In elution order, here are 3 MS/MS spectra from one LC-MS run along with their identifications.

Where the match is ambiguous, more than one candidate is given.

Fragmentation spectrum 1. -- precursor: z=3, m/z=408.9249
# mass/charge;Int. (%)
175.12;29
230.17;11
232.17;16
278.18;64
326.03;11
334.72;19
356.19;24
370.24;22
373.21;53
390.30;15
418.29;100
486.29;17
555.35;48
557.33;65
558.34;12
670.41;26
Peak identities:
y1	175.12
y3	373.21
y4	486.29
y5	557.33
y6	670.41
b1	418.29
b2	555.35
b2++	278.18
b3++	334.72
b4++	370.24
y3-NH3	356.19
a1	390.30
What it could be:
  (+304.21)-LHLAIPTR (prob. 85%)
  another sequence or form (prob. 15%)
Elemental formula: C50[13C]7H98N14[15N]2O13; Theoretical neutral mass: 1223.7675 Da; Order not fixed by the main ion series: P6-T7

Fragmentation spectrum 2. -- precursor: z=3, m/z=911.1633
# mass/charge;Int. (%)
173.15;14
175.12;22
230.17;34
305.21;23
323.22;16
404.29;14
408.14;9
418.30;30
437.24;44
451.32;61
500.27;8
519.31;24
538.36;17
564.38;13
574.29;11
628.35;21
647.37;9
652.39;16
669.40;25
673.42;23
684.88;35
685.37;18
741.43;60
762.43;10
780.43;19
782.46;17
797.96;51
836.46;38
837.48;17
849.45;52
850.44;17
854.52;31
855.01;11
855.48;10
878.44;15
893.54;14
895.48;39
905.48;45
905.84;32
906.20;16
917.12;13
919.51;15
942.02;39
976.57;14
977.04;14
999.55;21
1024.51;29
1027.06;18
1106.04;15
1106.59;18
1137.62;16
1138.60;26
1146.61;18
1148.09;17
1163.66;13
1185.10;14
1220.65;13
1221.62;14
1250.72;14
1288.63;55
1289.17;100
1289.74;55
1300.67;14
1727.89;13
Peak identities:
y1	451.32
y2	538.36
y3	652.39
y5	895.48
y6	1024.51
y7	1137.62
b5++	628.35
b6++	684.88
b7++	741.43
b8++	797.96
b9++	854.52
b11++	976.57
y4-H2O	762.43
y5-NH3	878.44
whole tag	305.21
What it could be:
  (+304.21)-K(+304.21)MEEEILLLEDQNSK(+304.21) (prob. 85%)
  another sequence or form (prob. 15%)
Elemental formula: C101[13C]21H206N22[15N]6O38S; Theoretical neutral mass: 2730.5295 Da; Order not fixed by the main ion series: K1-E5

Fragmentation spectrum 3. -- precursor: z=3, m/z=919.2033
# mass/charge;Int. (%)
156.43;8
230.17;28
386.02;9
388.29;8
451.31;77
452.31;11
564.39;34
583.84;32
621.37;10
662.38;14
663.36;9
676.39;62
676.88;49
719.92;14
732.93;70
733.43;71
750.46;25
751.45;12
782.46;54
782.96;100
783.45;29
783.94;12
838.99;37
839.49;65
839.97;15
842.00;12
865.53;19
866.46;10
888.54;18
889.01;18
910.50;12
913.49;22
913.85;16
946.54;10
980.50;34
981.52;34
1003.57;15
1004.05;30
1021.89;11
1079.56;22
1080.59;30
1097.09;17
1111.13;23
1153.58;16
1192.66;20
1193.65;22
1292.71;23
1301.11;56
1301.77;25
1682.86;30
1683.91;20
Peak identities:
y1	451.31
y2	564.39
y7	1192.66
b5++	583.84
b7++	676.39
b8++	732.93
b9++	782.46
b11++	888.54
b13++	1003.57
b8++ iso1	733.43
b9++ iso1	782.96
What it could be:
  (+304.21)-K(+304.21)VQSDGQIVLVDDWIK(+304.21) (prob. 90%)
Elemental formula: C107[13C]21H210N24[15N]6O35; Theoretical neutral mass: 2754.6102 Da; Order not fixed by the main ion series: K1-D5, G6-Q7, L10-V11

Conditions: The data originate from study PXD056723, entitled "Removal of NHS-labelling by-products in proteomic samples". Organisms in this study: Homo sapiens and Bos taurus. Sample details: strain: Expi293; material: cell line tryptic peptides; treatment: Tris quench. Digestion protease: trypsin. Instrument used: Orbitrap Ascend. Fragmentation used: HCD.